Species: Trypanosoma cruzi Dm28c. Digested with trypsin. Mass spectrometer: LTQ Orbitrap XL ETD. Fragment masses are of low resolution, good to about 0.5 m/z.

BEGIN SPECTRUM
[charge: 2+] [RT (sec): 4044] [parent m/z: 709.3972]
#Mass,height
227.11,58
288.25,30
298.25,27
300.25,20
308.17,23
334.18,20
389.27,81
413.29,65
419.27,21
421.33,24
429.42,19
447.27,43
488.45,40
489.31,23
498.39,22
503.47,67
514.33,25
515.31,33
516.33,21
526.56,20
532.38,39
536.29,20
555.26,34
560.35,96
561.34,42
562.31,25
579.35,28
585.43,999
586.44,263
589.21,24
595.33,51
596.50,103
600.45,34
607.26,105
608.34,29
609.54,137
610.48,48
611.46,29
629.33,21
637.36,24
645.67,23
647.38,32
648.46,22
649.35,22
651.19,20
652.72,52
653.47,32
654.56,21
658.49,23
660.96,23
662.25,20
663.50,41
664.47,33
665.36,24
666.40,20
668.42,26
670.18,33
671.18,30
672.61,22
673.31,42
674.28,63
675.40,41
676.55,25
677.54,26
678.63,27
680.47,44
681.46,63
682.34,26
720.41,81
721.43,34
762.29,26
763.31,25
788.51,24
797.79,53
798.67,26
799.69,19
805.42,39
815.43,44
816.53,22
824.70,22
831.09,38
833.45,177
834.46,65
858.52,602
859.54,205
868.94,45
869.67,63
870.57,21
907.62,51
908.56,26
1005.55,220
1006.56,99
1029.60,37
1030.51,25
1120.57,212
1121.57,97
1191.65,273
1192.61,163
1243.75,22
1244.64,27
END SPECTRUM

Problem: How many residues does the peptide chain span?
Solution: It contains 12 residues.

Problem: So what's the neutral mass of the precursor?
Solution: The m/z less the proton mass (1.00728), all multiplied by 2, is 1416.780 Da.

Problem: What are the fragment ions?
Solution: y2 = 288.25; y3 = 389.27; y4 = 488.45; y5 = 585.43; y7 = 858.52; y8 = 1005.55; y9 = 1120.57; y10 = 1191.65; y10++ = 596.50; b2 = 227.11; b3 = 298.25; b4 = 413.29; b5 = 560.35; b6 = 720.41; b7 = 833.45; b9 = 1029.60; b11 = 1243.75; y6-H2O = 680.47; y6-NH3 = 681.46; b7-H2O = 815.43; a5 = 532.38; a7 = 805.42; b5 13C = 561.34; y5 13C = 586.44; y6-NH3 13C = 682.34; b6 13C = 721.43; b7-H2O 13C = 816.53; b7 13C = 834.46; y7 13C = 859.54; y8 13C = 1006.56; b9 13C = 1030.51; y9 13C = 1121.57; y10 13C = 1192.61

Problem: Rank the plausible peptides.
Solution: {"LLADFC(cam)LPVTLR": "99%"}

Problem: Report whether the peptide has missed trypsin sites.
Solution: Missed sites: 0.

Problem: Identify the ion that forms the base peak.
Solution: mz=585.43; ion=y5; description=the last 5 residues (PVTLR), charge 1+

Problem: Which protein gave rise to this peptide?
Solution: Thioredoxin (TCDM_04728, V5BFX1), residues 318 to 329.